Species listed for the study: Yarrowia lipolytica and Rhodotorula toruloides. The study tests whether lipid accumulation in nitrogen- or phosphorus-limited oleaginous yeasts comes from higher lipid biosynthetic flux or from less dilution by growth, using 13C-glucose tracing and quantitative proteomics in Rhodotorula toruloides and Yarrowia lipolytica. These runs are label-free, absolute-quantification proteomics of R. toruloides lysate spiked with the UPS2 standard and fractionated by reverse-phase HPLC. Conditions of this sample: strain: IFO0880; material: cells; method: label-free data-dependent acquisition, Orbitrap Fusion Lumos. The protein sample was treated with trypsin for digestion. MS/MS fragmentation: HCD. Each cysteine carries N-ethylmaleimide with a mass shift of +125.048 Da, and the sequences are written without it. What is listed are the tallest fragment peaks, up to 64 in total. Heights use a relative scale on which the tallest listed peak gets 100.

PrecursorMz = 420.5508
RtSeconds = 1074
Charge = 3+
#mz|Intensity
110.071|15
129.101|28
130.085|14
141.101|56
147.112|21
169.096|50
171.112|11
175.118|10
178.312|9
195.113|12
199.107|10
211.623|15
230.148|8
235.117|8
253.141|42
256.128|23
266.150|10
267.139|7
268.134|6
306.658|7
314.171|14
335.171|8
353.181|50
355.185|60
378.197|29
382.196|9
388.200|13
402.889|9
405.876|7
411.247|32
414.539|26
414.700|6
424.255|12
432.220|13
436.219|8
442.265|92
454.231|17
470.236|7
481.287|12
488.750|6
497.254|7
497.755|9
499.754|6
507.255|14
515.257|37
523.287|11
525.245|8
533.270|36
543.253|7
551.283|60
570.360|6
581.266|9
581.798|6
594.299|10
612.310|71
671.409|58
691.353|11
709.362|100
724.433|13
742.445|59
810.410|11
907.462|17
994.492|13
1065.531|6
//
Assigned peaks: [(110.071, "Imm-H"), (129.101, "y(1)-H2O+"), (130.085, "y(1)-NH3+"), (141.101, "PA-CO internal"), (147.112, "y(1)+"), (169.096, "PA internal"), (171.112, "PT-CO internal"), (195.113, "b(2)+"), (199.107, "PT internal"), (235.117, "PH internal"), (256.128, "PAS internal"), (266.150, "b(3)+"), (306.658, "y(6)++"), (335.171, "b(4)-H2O+"), (353.181, "b(4)+"), (355.185, "y(7)++"), (378.197, "y(4)+"), (388.200, "y(12)+++"), (432.220, "b(5)-H2O+"), (454.231, "y(9)++"), (470.236, "b(10)++"), (488.750, "y(10)-H2O++"), (497.755, "y(10)++"), (515.257, "y(5)+"), (523.287, "a(6)+"), (533.270, "y(11)++"), (551.283, "b(6)+"), (581.798, "y(12)++"), (594.299, "y(6)-H2O+"), (612.310, "y(6)+"), (691.353, "y(7)-H2O+"), (709.362, "y(7)+"), (810.410, "y(8)+"), (907.462, "y(9)+"), (994.492, "y(10)+"), (1065.531, "y(11)+")]
Candidate peptides:
- PPASPTPPHGSSK	firm, 99%
Calculated monoisotopic mass: 1258.6306 Da
Error: -0.0 ppm
Bonds covered: 11 of 12
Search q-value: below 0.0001
From protein: Voltage gated chloride channel domain-containing protein (FGENESH: predicted gene_8.508, A0A0K3CJH0)
Location: 94-106
Cleavage: one end was not made by the enzyme
Residues whose order the peaks leave open: none